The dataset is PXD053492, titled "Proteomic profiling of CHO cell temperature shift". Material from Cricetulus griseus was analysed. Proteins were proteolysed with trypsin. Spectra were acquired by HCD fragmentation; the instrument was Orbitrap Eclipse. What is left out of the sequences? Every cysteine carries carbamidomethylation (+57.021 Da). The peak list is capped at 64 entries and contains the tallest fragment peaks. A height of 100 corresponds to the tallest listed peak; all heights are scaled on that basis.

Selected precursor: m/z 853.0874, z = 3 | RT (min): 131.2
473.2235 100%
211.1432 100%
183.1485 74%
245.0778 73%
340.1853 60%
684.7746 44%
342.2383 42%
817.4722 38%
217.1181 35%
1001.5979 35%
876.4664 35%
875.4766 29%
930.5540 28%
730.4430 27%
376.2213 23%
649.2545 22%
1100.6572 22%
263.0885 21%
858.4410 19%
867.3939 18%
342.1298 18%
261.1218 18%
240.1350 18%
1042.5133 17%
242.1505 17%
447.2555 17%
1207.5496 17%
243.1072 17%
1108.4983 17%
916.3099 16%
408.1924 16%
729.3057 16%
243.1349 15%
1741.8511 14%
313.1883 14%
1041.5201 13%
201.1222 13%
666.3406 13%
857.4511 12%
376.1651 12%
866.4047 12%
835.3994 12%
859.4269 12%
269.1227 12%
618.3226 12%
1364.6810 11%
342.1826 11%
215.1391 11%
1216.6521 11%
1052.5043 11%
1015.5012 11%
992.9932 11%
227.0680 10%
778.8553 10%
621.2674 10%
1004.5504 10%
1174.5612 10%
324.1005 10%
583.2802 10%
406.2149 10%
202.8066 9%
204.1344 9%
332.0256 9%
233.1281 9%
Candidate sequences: {"YCTFNDDIQGTAAVALSGLLATQK": 0.90}
Cleavages seen: 9 of 23
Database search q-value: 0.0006
Protein: Malic enzyme (Me2, A0A9J7FCB0)
Protein positions: 355-378
Protein's organism: Cricetulus griseus
Order not shown by the fragments: Y1-C2, T3-D7, I8-A13, G18-L20, T22-K24
Assignments: y3 (376.22), y4 (447.26), y7 (730.44), y8 (817.47), y9 (930.55), y10 (1001.60), y11 (1100.66), b2 (324.10), b7 (916.31)